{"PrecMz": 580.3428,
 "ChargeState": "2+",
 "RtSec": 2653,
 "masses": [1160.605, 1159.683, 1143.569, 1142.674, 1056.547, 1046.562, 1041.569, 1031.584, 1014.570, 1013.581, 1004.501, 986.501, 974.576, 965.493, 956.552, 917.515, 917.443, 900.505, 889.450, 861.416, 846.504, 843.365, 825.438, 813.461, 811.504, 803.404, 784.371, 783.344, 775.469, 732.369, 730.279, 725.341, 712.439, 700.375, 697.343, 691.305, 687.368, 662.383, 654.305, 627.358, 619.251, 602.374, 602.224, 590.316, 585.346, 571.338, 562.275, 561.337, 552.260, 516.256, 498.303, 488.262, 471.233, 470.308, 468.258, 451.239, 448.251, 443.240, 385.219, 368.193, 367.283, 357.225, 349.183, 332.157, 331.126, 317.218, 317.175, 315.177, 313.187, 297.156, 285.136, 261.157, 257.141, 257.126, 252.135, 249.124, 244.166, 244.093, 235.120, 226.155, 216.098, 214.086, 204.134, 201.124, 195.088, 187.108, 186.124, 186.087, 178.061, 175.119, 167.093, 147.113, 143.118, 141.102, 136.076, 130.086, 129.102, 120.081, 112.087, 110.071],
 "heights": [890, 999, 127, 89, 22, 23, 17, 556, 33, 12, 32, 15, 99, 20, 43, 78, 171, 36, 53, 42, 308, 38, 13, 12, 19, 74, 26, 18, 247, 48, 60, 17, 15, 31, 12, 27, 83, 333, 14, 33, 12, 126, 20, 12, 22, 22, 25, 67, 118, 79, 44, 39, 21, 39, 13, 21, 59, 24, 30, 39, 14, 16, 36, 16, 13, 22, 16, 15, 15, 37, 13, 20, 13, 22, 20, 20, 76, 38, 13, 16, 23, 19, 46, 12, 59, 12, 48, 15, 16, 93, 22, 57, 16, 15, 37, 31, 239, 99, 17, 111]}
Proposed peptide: KGQAITLVSSR (high)
Calculated monoisotopic mass: 1158.6721 Da; Measured neutral mass: 1158.671 Da; Order not shown by the fragments: none
Assignments: 175.119 = y_1 +R; 349.183 = y_3 +SS; 448.251 = y_4 +V; 561.337 = y_5 +L; 662.383 = y_6 +T; 775.469 = y_7 +I; 846.504 = y_8 +A; 1031.584 = y_10 +GQ; 186.124 = b_2 +KG; 385.219 = b_4 +QA; 498.303 = b_5 +I; 712.439 = b_7 +TL; 811.504 = b_8 +V; 332.157 = y_3-NH3; 956.552 = y_9-H2O; 1013.581 = y_10-H2O; 297.156 = b_3-NH3; 368.193 = b_4-NH3; 357.225 = a_4; 470.308 = a_5; 571.338 = p-H2O++; 1159.683 = p; 257.126 = int GQA; 313.187 = int QAI; 112.087 = imm(R-NH3)
Likely also present: GHEDYQIIGK (2+), giving 147.113 = y_1; 195.088 = b_2; 204.134 = y_2; 317.218 = y_3; 602.224 = b_5; 730.279 = b_6; 843.365 = b_7; 965.493 = y_8

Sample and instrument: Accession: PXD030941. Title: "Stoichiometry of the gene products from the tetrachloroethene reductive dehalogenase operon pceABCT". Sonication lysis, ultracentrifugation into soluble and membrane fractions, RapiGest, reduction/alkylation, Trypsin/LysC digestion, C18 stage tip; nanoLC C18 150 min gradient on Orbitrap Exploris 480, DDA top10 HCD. Peptides were generated by digestion with trypsin. Acquisition was done on Orbitrap Exploris 480.